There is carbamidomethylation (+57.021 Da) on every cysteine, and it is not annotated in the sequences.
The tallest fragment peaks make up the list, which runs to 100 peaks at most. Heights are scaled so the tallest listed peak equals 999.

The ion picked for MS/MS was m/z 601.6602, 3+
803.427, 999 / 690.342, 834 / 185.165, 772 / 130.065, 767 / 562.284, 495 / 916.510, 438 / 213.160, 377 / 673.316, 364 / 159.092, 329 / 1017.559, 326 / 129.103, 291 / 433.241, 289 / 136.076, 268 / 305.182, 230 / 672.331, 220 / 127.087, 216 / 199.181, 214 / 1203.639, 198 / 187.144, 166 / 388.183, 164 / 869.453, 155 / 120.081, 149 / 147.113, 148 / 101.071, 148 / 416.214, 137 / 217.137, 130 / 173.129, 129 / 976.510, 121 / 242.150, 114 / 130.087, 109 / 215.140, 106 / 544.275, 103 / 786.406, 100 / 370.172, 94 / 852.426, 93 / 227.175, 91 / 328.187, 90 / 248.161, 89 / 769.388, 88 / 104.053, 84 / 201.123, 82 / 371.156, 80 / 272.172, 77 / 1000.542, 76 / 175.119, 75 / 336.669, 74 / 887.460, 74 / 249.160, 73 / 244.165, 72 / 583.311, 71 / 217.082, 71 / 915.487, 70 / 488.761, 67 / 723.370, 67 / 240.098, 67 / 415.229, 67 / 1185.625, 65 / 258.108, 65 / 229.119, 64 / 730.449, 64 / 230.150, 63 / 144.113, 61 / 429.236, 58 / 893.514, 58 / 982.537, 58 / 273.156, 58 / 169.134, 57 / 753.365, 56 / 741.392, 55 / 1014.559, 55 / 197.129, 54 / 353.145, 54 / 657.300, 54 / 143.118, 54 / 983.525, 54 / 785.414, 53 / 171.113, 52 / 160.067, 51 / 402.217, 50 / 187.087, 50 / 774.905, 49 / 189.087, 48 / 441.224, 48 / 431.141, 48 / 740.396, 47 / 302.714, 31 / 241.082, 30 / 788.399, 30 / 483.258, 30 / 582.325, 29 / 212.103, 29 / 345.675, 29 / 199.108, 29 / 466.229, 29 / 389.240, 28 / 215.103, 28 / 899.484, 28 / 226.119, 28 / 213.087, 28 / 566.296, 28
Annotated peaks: 147.113 y1, 248.161 y2, 305.182 y3, 433.241 y4, 562.284 y5, 690.342 y6, 345.675 y6 2+, 803.427 y7, 402.217 y7 2+, 916.510 y8, 1017.559 y9, 1203.639 y10, 213.160 b2, 328.187 b3, 429.236 b4, 887.460 b7, 1000.542 b8, 129.103 y1-H2O, 130.087 y1-NH3, 230.150 y2-H2O, 415.229 y4-H2O, 416.214 y4-NH3, 544.275 y5-H2O, 672.331 y6-H2O, 673.316 y6-NH3, 336.669 y6-H2O 2+, 785.414 y7-H2O, 899.484 y8-NH3, 1185.625 y10-H2O, 582.325 b5-H2O, 583.311 b5-NH3, 769.388 b6-NH3, 869.453 b7-H2O, 982.537 b8-H2O, 983.525 b8-NH3, 741.392 b12-NH3 2+, 185.165 a2, 187.144 int(TL-CO), 189.087 int(DT-CO), 197.129 int(TL-H2O), 199.181 int(LL-CO), 201.123 int(LD-CO), 215.140 int(TL), 217.082 int(DT), 227.175 int(LL), 229.119 int(LD), 240.098 int(QE-H2O), 242.150 int(LQ), 258.108 int(QE), 273.156 int(TK[+43.0058]), 370.172 int(DTK[+43.0058]-H2O), 388.183 int(DTK[+43.0058]), 101.071 imm(Q), 159.092 imm(W)
Peptide candidates:
#1 VLDTK[+43.0058]WTLLQEQGTK - 90%
#2 [+43.0058]-VLDTKWTLLQEQGTK - 5%
Chemical formula: C80H131N21O26
Calculated monoisotopic mass: 1801.9574 Da
Precursor error: +0.8 ppm
Intensity explained: 71%
Order not fixed by the main ion series: V1-L2

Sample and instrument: Sample source (organism): Homo sapiens. Experimental condition: material: saliva; clinical group: healthy; fraction: 6. The proteins were cleaved with trypsin. Note that fragmentation was by HCD.